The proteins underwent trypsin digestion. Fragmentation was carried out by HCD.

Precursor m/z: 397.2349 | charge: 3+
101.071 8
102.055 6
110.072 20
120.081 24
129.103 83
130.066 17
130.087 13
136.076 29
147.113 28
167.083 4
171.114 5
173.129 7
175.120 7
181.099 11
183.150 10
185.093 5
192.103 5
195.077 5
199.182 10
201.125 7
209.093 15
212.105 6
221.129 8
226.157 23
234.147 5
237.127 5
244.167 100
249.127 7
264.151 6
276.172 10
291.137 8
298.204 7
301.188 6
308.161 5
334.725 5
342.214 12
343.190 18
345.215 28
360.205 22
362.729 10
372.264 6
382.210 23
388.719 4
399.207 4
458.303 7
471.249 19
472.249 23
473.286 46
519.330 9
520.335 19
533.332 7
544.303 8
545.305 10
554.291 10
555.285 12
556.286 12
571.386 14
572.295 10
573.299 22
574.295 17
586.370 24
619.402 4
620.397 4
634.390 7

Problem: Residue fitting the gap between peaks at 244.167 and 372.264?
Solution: The gap comes to 128.097. The residue that fits is lysine (K), residue mass 128.095.

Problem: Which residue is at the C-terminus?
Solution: Lysine, symbol K.

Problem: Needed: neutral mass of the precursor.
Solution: 1188.683 Da. Working: subtract the proton mass 1.00728 from the m/z, then multiply by 3.

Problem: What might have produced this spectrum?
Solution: RWQTVFKPK 99%

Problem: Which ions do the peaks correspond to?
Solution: 101.07 immonium Q | 120.08 immonium F | 129.10 y1-H2O | 130.09 y1-NH3 | 147.11 y1 | 226.16 y2-H2O | 244.17 y2 | 301.19 y5-NH3 2+ | 343.19 b2 | 372.26 y3 | 471.25 b3 | 519.33 y4 | 544.30 a4 | 554.29 b4-H2O | 572.30 b4